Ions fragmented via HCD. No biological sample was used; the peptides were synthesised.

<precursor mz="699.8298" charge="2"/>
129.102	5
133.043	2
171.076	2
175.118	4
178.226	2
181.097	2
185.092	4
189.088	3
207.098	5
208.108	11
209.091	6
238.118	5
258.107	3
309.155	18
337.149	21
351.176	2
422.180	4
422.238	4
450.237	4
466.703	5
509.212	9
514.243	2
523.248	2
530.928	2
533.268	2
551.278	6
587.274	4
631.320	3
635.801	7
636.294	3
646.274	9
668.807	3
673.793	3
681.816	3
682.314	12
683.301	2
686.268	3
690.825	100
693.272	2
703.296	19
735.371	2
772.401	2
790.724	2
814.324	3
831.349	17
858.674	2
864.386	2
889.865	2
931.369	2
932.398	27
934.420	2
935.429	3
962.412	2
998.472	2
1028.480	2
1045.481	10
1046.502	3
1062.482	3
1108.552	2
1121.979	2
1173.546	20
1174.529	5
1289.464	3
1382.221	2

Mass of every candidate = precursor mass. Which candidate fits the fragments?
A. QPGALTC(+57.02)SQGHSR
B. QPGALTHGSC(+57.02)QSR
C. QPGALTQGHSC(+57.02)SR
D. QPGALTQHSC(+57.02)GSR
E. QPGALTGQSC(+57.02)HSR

C
b and y ions matched: 9 for A, 9 for B, 13 for C, 10 for D and 10 for E.

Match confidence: high, 99%
Fragment matches:
  133.043 Imm-C(cam)
  175.118 y1
  208.108 b2-H2O
  209.091 b2-NH3
  337.149 b4-NH3
  422.180 y3
  450.237 b5-NH3
  466.703 y8^2+
  509.212 y4
  514.243 y9-H2O^2+
  523.248 y9^2+
  551.278 b6-NH3
  587.274 y11^2+
  635.801 y12^2+
  646.274 y5
  686.268 y6-NH3
  690.825 parent-H2O^2+
  703.296 y6
  735.371 b8-H2O
  814.324 y7-NH3
  831.349 y7
  932.398 y8
  1045.481 y9
  1173.546 y11